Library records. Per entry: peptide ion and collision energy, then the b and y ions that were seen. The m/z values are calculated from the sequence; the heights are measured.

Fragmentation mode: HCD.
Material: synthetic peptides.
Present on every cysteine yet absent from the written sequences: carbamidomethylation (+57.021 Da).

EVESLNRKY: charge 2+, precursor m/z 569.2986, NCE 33
182.081,63 y1;
229.118,25 b2;
310.176,7 y2;
347.206,3 y5^2;
358.161,4 b3;
390.722,17 y6^2;
455.243,23 y7^2;
466.277,6 y3;
478.762,11 b8^2;
504.777,14 y8^2;
580.320,36 y4;
693.404,23 y5;
780.436,76 y6;
909.479,100 y7

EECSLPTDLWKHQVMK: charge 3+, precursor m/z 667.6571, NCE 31
147.113,4 y1;
259.092,4 b2;
278.153,5 y2;
377.222,2 y3;
419.123,2 b3;
505.280,2 y4;
535.302,3 y8^2;
592.816,3 y9^2;
642.339,7 y5;
643.340,6 y10^2;
691.866,100 y11^2;
748.408,17 y12^2;
770.434,3 y6;
791.924,20 y13^2;
871.939,14 y14^2;
956.513,5 y7;
1069.598,2 y8;
1184.625,1 y9;
1382.725,4 y11

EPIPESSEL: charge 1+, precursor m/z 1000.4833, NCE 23
227.103,6 b2;
340.187,2 b3;
566.282,3 b5;
653.314,2 b6;
661.304,100 y6;
740.346,3 b7;
774.388,5 y7;
869.389,7 b8;
871.441,1 y8